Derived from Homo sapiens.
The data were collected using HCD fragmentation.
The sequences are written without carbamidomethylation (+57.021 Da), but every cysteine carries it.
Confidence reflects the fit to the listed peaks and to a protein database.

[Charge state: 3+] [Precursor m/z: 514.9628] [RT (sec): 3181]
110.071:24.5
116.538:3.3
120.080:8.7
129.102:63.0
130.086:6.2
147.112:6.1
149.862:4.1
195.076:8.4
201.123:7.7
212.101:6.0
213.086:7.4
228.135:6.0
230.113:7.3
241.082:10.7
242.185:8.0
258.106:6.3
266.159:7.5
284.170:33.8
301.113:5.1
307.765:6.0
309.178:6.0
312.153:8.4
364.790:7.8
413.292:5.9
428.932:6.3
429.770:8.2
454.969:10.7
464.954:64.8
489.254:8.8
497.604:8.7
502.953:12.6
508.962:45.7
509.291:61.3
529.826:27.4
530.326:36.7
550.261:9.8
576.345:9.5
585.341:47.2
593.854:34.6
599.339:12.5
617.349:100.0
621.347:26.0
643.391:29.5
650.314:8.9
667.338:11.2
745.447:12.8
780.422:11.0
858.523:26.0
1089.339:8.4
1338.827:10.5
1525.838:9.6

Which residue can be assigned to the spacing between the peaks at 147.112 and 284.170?
Measured gap 137.058 versus residue mass 137.059: a match to histidine (H).

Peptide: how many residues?
It contains 13 residues.

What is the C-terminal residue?
That is lysine (K).

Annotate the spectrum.
y5: 617.349
y1-H2O: 129.102
precursor-NH3+++: 509.291
y10-NH3++: 585.341
precursor-H2O+++: 508.962
y10++: 593.854
y2: 284.170
y11++: 643.391
y9++: 529.826
b11-H2O++: 621.347
y7: 858.523
imm(H): 110.071
y6: 745.447
b6-H2O: 667.338
b7-H2O: 780.422
b2-NH3: 241.082
y7++: 429.770
internal-LK: 242.185
internal-TV: 201.123
y2-H2O: 266.159
a2: 230.113
b2: 258.106
y1-NH3: 130.086
y1: 147.112
y5++: 309.178
internal-VQ: 228.135

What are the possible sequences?
QEVQTVLKPVHHK, high, 99%